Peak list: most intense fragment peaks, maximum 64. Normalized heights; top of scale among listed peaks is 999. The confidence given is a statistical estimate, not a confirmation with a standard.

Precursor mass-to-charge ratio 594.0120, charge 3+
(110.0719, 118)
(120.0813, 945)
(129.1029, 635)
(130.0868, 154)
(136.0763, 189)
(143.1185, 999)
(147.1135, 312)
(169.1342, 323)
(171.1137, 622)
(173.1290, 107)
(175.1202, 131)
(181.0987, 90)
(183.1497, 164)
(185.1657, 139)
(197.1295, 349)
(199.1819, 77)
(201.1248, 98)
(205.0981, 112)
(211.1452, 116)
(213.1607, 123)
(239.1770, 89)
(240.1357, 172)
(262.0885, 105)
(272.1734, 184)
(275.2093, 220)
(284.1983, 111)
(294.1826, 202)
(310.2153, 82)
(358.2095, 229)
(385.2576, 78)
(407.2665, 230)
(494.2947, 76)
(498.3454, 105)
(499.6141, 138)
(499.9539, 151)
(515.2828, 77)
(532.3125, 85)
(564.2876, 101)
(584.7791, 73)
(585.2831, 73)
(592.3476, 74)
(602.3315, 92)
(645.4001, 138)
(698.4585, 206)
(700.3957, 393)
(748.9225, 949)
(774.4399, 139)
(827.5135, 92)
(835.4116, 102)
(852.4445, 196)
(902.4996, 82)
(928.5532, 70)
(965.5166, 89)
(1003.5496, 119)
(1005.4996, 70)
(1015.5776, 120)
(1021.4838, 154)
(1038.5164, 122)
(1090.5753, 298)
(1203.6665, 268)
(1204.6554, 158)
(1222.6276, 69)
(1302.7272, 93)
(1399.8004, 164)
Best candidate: GLLPPVISTQELQEKK - confident, 99%
Molecular formula: C80H138N20O25 | Explained intensity: 62% | Cleavages seen: 13 of 15 | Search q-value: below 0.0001 | Order not fixed by the main ion series: G1-L2, Q13-E14
Peak labels: 147.11 [y1 +K], 275.21 [y2 +K], 532.31 [y4 +QE], 645.40 [y5 +L], 774.44 [y6 +E], 902.50 [y7 +Q], 1003.55 [y8 +T], 1090.58 [y9 +S], 1203.67 [y10 +I], 602.33 [y10++], 1302.73 [y11 +V], 1399.80 [y12 +P], 700.40 [y12++], 748.92 [y13++ +P], 171.11 [b2 +GL], 284.20 [b3 +L], 129.10 [y1-H2O], 130.09 [y1-NH3], 515.28 [y4-NH3], 143.12 [a2], 169.13 [internal-PV-CO], 173.13 [internal-IS-CO], 183.15 [internal-LP-CO], 185.17 [internal-VI-CO], 197.13 [internal-PV], 201.12 [internal-IS], 211.15 [internal-LP], 213.16 [internal-VI], 294.18 [internal-PPV], 310.22 [internal-PVI], 407.27 [internal-LPPV]

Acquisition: Proteolysis was carried out with trypsin. The data were collected using HCD fragmentation.